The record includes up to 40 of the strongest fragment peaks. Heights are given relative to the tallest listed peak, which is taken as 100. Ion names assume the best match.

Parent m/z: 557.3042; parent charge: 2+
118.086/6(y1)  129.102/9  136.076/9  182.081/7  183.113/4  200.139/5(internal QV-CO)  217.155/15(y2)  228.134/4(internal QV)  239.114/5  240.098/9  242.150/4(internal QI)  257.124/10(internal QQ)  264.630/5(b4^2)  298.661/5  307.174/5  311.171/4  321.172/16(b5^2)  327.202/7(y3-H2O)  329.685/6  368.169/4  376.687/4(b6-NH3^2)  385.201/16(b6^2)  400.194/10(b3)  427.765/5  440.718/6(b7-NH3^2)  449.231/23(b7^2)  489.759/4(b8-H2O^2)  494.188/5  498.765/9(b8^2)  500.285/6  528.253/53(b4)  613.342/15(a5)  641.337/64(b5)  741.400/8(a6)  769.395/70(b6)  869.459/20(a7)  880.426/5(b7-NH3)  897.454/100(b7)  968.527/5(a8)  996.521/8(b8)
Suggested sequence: RQDQIQQVV, almost certain, 99%
Elemental formula: C46H80N16O16
Calculated monoisotopic mass: 1112.5938 Da
Precursor error: +0.0 ppm
Explained intensity: 86%
Cleavages seen: 6 of 8
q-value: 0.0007
Taxon: Homo sapiens
Measured neutral mass: 1112.594 Da
Order not shown by the fragments: R1-D3

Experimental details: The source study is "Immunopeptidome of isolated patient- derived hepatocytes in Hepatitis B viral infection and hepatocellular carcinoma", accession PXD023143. Biological source: Homo sapiens. The sample: extract: HLA-I bound peptides (immunoprecipitation). No digest: the peptides were measured without adding a protease. The instrument in this experiment was Orbitrap Fusion Lumos; ions were fragmented by HCD.